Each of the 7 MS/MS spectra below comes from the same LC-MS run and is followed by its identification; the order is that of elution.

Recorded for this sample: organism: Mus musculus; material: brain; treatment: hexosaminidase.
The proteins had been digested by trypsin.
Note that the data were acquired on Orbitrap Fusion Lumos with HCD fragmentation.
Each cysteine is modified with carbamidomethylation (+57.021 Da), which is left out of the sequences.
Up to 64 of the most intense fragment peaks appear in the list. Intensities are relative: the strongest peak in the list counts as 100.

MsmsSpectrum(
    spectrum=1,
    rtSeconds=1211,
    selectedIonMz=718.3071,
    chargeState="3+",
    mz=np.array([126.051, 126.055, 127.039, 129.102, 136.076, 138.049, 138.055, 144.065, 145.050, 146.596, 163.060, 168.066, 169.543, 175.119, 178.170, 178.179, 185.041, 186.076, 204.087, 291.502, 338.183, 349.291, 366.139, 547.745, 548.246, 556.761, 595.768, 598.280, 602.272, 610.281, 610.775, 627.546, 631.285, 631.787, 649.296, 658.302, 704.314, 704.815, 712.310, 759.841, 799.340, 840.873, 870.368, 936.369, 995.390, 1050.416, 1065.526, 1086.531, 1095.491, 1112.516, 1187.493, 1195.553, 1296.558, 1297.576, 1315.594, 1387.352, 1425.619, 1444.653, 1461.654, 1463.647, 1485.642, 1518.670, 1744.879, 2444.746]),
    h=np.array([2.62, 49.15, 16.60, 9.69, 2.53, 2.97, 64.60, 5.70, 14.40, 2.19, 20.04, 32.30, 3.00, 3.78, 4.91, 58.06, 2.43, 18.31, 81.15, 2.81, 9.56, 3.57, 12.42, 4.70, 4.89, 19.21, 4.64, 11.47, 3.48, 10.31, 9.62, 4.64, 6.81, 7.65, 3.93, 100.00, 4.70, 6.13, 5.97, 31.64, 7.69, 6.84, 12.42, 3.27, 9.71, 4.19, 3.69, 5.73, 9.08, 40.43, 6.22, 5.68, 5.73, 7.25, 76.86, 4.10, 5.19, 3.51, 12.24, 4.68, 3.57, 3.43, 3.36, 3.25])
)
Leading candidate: KN(HexNAc2Hex3Fuc1)ASNMEYR via the M+2 peak
P(correct): 90%
Fragment matches: 175.12 [y1], 338.18 [y2], 712.31 [y5], 799.34 [y6], 138.06 [oxonium HexNAc fragment], 144.07 [oxonium HexNAc fragment], 168.07 [oxonium HexNAc-2H2O], 186.08 [oxonium HexNAc-H2O], 204.09 [oxonium HexNAc], 366.14 [oxonium HexHexNAc], 556.76 [Y0^2], 658.30 [Y1^2], 759.84 [Y2^2], 840.87 [Y3^2], 1112.52 [Y0], 1315.59 [Y1], 1461.65 [Y1+Fuc], 1518.67 [Y2], 136.08 [imm. Y]

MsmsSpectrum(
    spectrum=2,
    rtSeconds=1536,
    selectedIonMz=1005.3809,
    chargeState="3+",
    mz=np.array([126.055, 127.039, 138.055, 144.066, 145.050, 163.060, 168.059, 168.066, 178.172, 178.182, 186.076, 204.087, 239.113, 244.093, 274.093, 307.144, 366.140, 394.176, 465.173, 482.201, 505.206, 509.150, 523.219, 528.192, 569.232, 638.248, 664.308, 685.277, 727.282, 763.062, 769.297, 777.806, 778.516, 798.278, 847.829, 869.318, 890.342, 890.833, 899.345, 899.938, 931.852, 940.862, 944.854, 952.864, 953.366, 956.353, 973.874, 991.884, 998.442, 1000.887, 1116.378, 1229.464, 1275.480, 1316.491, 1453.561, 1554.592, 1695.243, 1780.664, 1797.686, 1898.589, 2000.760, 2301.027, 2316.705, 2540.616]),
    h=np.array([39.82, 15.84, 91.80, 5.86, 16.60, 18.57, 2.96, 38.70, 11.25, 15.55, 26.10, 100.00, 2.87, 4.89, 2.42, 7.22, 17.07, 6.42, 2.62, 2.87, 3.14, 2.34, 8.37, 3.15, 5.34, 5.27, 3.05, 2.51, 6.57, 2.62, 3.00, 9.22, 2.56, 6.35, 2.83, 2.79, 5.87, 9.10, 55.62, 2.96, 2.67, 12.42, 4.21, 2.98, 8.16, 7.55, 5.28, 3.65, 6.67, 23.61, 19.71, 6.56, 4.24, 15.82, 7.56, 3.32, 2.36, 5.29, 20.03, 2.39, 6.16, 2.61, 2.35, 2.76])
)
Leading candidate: NETHSICSACDESCK plus an N-glycan near 1216 Da; its composition is open
P(correct): 90%
Fragment matches: 307.14 [y2], 394.18 [y3], 523.22 [y4], 638.25 [y5], 798.28 [y6], 869.32 [y7], 956.35 [y8], 1116.38 [y9], 1229.46 [y10], 1316.49 [y11], 1453.56 [y12], 727.28 [y12^2], 1554.59 [y13], 777.81 [y13^2], 244.09 [b2], 482.20 [b4], 569.23 [b5], 1275.48 [b11], 505.21 [y4-H2O], 769.30 [y13-NH3^2], 465.17 [b4-NH3], 664.31 [b6-H2O], 138.06 [oxonium HexNAc fragment], 144.07 [oxonium HexNAc fragment], 168.07 [oxonium HexNAc-2H2O], 186.08 [oxonium HexNAc-H2O], 204.09 [oxonium HexNAc], 366.14 [oxonium HexHexNAc], 528.19 [oxonium Hex2HexNAc], 899.35 [Y0^2], 1000.89 [Y1^2], 1797.69 [Y0], 2000.76 [Y1], 239.11 [internal-TH]

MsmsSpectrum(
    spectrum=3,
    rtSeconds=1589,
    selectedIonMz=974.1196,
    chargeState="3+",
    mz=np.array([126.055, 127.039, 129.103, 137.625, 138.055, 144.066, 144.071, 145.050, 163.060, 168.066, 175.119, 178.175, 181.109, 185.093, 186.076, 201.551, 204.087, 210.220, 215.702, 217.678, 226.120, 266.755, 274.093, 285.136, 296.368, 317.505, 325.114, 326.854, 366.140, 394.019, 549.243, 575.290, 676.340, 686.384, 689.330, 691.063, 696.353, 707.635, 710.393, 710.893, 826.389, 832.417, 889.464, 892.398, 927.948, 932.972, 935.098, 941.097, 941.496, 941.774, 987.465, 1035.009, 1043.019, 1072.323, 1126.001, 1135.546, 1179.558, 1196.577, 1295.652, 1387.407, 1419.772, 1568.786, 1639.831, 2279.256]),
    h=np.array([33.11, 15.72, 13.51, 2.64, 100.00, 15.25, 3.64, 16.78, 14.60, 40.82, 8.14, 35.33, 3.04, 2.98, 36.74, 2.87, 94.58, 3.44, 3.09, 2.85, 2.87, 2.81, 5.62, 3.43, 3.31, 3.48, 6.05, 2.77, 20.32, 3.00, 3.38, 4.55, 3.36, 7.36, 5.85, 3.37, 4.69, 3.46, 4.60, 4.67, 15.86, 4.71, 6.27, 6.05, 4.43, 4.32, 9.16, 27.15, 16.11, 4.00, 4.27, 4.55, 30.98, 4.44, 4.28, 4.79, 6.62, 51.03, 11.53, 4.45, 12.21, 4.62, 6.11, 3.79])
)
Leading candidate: KNASSVVPSSVHNSANQR plus an N-glycan near 1038 Da; its composition is open
P(correct): 90%
Fragment matches: 175.12 [y1], 575.29 [y5], 689.33 [y6], 826.39 [y7], 1196.58 [y11], 1295.65 [y12], 1568.79 [y15], 1639.83 [y16], 686.38 [b7], 1179.56 [y11-NH3], 226.12 [b2-NH3], 138.06 [oxonium HexNAc fragment], 144.07 [oxonium HexNAc fragment], 168.07 [oxonium HexNAc-2H2O], 186.08 [oxonium HexNAc-H2O], 204.09 [oxonium HexNAc], 366.14 [oxonium HexHexNAc], 941.50 [Y0^2], 1043.02 [Y1^2], 185.09 [internal-PS]

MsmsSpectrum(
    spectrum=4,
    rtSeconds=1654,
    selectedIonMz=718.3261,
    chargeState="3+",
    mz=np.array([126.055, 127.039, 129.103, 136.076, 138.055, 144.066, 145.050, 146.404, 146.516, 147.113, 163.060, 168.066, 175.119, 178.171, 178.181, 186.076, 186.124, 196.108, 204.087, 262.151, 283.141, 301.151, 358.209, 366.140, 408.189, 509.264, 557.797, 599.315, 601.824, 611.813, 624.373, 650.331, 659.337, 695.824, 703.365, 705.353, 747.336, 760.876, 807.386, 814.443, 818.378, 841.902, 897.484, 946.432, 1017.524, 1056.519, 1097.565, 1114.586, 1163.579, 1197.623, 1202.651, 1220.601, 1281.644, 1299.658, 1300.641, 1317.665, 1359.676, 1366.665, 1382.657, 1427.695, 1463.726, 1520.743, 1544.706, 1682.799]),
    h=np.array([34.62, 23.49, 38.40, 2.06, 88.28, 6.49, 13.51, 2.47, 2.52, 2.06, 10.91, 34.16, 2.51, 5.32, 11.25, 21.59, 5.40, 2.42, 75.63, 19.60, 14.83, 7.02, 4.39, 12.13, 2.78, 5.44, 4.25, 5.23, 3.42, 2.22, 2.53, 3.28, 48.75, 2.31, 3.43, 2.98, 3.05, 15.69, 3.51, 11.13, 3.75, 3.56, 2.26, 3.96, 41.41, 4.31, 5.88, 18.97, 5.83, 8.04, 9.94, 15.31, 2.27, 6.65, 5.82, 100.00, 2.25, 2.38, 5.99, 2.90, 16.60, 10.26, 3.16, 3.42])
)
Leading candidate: DGKPLLN(HexNAc2Hex3Fuc1)DSR
P(correct): 90%
Fragment matches: 175.12 [y1], 262.15 [y2], 814.44 [y7], 301.15 [b3], 624.37 [b6], 283.14 [b3-H2O], 138.06 [oxonium HexNAc fragment], 144.07 [oxonium HexNAc fragment], 168.07 [oxonium HexNAc-2H2O], 186.08 [oxonium HexNAc-H2O], 204.09 [oxonium HexNAc], 366.14 [oxonium HexHexNAc], 557.80 [Y0^2], 659.34 [Y1^2], 760.88 [Y2^2], 841.90 [Y3^2], 1114.59 [Y0], 1317.67 [Y1], 1463.73 [Y1+Fuc], 1520.74 [Y2], 1682.80 [Y3], 186.12 [internal-GK]

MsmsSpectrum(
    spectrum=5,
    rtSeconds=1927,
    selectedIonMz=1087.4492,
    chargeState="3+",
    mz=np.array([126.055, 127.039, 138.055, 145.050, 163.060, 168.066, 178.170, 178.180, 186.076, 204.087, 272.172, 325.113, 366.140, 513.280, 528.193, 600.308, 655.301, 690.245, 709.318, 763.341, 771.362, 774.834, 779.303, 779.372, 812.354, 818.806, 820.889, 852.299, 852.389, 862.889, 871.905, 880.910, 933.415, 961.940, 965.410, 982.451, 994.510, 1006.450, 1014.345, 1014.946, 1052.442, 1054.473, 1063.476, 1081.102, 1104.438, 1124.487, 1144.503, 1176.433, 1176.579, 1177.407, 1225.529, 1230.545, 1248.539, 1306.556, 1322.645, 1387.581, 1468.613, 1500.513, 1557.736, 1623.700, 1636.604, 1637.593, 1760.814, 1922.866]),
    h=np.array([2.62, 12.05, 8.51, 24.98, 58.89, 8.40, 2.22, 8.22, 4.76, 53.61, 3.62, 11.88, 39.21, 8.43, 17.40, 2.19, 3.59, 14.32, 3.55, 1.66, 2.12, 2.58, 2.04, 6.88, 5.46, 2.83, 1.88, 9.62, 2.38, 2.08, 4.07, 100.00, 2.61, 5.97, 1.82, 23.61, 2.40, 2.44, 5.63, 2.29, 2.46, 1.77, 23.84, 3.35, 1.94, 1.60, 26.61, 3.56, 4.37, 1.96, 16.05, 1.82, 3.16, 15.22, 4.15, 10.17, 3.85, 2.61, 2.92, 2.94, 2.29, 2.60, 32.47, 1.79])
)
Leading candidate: VICTGPN(HexNAc2Hex8)DTSPGSPR
P(correct): 90%
Fragment matches: 272.17 [y2], 513.28 [y5], 600.31 [y6], 1124.49 [b11-H2O], 138.06 [oxonium HexNAc fragment], 168.07 [oxonium HexNAc-2H2O], 186.08 [oxonium HexNAc-H2O], 204.09 [oxonium HexNAc], 366.14 [oxonium HexHexNAc], 528.19 [oxonium Hex2HexNAc], 655.30 [Y2^3], 709.32 [Y3^3], 763.34 [Y4^3], 779.37 [Y0^2], 880.91 [Y1^2], 982.45 [Y2^2], 1063.48 [Y3^2], 1144.50 [Y4^2], 1225.53 [Y5^2], 1557.74 [Y0], 1760.81 [Y1]

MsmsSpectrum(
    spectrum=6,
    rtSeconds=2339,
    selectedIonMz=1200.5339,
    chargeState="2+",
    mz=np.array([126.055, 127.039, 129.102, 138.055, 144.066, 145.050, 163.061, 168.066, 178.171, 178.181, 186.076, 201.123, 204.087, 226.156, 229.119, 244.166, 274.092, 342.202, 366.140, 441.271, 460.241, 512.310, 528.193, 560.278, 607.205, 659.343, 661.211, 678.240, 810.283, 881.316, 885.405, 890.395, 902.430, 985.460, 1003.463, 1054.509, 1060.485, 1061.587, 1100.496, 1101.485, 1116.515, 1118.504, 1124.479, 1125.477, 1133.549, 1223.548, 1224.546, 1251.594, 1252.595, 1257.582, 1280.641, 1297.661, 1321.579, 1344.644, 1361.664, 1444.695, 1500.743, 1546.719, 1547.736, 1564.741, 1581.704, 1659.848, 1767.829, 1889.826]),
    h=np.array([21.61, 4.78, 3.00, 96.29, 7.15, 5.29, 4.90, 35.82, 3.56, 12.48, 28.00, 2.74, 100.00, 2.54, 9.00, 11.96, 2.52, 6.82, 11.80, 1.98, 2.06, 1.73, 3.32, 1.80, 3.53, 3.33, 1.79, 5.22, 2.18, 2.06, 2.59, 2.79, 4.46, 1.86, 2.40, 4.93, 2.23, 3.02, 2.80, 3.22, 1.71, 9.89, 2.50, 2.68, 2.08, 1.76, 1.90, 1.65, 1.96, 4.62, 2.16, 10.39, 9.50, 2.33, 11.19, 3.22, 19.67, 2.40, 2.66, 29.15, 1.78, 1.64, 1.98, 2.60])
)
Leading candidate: VELVAM(ox)NETDPK carrying about 1038 Da of N-glycan of unsettled composition
P(correct): 90%
Fragment matches: 244.17 [y2], 460.24 [y4], 1133.55 [y10], 229.12 [b2], 342.20 [b3], 441.27 [b4], 512.31 [b5], 659.34 [b6], 902.43 [b8], 1118.50 [b10], 129.10 [y1-H2O], 226.16 [y2-H2O], 1116.52 [y10-NH3], 885.41 [b8-NH3], 985.46 [b9-H2O], 1054.51 [b10-CH4SO], 1100.50 [b10-H2O], 1101.49 [b10-NH3], 201.12 [a2], 138.06 [oxonium HexNAc fragment], 144.07 [oxonium HexNAc fragment], 168.07 [oxonium HexNAc-2H2O], 186.08 [oxonium HexNAc-H2O], 204.09 [oxonium HexNAc], 366.14 [oxonium HexHexNAc], 528.19 [oxonium Hex2HexNAc], 1361.66 [Y0], 1564.74 [Y1], 1767.83 [Y2]

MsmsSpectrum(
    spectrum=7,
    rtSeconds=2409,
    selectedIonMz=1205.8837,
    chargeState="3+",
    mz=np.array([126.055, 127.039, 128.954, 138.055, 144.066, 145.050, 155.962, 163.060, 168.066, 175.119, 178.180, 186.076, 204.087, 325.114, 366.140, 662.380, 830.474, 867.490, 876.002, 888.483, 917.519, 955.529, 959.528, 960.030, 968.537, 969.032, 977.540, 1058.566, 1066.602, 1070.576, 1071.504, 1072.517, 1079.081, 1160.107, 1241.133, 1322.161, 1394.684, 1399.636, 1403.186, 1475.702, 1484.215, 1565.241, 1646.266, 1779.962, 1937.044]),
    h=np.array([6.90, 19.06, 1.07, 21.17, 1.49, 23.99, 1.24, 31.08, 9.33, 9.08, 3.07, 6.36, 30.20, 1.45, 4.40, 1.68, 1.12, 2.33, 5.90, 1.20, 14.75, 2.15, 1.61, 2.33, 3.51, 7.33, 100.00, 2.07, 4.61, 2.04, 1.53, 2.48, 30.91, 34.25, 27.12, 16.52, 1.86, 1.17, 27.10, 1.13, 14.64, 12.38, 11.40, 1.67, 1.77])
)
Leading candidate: LTN(HexNAc2Hex9)VTRPTGVVTSLHR
P(correct): 90%
Fragment matches: 175.12 [y1], 1066.60 [y10], 662.38 [y12^2], 138.06 [oxonium HexNAc fragment], 144.07 [oxonium HexNAc fragment], 168.07 [oxonium HexNAc-2H2O], 186.08 [oxonium HexNAc-H2O], 204.09 [oxonium HexNAc], 366.14 [oxonium HexHexNAc], 876.00 [Y0^2], 977.54 [Y1^2], 1079.08 [Y2^2], 1160.11 [Y3^2], 1241.13 [Y4^2], 1322.16 [Y5^2]